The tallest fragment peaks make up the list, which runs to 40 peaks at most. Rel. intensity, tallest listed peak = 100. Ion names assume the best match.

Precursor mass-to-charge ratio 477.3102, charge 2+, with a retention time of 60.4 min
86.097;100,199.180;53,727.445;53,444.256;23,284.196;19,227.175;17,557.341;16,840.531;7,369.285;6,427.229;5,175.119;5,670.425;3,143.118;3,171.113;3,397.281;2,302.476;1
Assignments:
mz,ion
175.119,y1 +R
444.256,y4 +PAT
557.341,y5 +L
670.425,y6 +I
727.445,y7 +G
840.531,y8 +L
227.175,b2 +IL
284.196,b3 +G
397.281,b4 +I
427.229,y4-17
199.180,a2
369.285,a4
143.118,int. LG-28
171.113,int. LG
86.097,L/I immonium
Suggested sequence: ILGILPATR [very strong]
Molecular formula: C44H80N12O11; Calculated mass: 952.6070 Da; Explained intensity: 100%; Neutral mass: 952.606 Da; Residues the ladder does not order: P6-T8

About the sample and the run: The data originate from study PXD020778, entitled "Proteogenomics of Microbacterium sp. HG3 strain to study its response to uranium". The biological material was derived from Microbacterium sp. The sample: strain: HG3. Enzymatic digestion was performed using trypsin. Analysis was carried out on Q Exactive HF.